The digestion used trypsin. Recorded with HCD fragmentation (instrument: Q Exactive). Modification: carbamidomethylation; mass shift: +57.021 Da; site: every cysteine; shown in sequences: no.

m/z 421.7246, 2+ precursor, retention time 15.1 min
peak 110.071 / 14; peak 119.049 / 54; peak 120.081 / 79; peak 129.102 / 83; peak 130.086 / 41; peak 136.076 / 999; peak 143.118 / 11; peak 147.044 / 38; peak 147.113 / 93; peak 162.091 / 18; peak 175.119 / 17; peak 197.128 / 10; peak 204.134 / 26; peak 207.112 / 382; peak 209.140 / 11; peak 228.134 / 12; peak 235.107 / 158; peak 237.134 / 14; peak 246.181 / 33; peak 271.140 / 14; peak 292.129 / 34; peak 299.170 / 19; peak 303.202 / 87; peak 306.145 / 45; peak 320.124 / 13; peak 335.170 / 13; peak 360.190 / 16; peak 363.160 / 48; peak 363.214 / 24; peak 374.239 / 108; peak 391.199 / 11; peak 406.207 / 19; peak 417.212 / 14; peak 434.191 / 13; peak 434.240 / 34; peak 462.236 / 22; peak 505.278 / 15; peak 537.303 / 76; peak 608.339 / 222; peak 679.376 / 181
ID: YAAYAGVK (99%)
PTMs: none; Explained intensity: 82%; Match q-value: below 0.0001
Annotated peaks: immonium Y (136.076); a2 (207.112); y6 (608.339); y7 (679.376); b2 (235.107); y4 (374.239); y1 (147.113); y3 (303.202); y1-H2O (129.102); y5 (537.303); b3 (306.145); y1-NH3 (130.086); int(YAG) (292.129); y2 (246.181); int(AGV) (228.134); int(YAGV) (391.199)